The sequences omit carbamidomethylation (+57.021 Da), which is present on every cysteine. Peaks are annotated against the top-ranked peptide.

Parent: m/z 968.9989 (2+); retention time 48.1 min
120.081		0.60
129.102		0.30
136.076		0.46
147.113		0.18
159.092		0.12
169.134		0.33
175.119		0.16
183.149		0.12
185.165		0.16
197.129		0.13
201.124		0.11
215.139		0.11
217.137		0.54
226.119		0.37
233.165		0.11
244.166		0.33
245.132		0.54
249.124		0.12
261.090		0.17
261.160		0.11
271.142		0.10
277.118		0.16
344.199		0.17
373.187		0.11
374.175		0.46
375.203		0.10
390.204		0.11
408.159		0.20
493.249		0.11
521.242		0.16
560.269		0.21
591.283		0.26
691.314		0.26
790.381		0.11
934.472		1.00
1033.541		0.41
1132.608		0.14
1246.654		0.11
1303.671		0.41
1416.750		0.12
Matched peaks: y1 at 147.113; y2 at 244.166; y3 at 375.203; y5 at 591.283; y8 at 934.472; y9 at 1033.541; y10 at 1132.608; y11 at 1246.654; y12 at 1303.671; y13 at 1416.750; b2 at 245.132; b3 at 374.175; b4 at 521.242; y1-H2O at 129.102; a2 at 217.137; a4 at 493.249; int. VP-CO at 169.134; int. VP at 197.129; int. FL-CO at 233.165; int. EF-CO at 249.124; int. ME at 261.090; int. FL at 261.160; int. GNV at 271.142; int. EF at 277.118; int. VPF at 344.199; int. EFL at 390.204; int. MEF at 408.159; int. PFVSE at 560.269; int. PFVSEM at 691.314; immonium F at 120.081
What it could be: {"LMEFLGNVVPFVSEMPK": 0.99}
Theoretical neutral mass: 1935.9838 Da | Matched intensity: 81% | Order not shown by the fragments: L1-M2, P10-V12, S13-E14

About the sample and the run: The digesting enzyme was trypsin. Mass spectrometer: Q Exactive HF. Fragmentation method: HCD.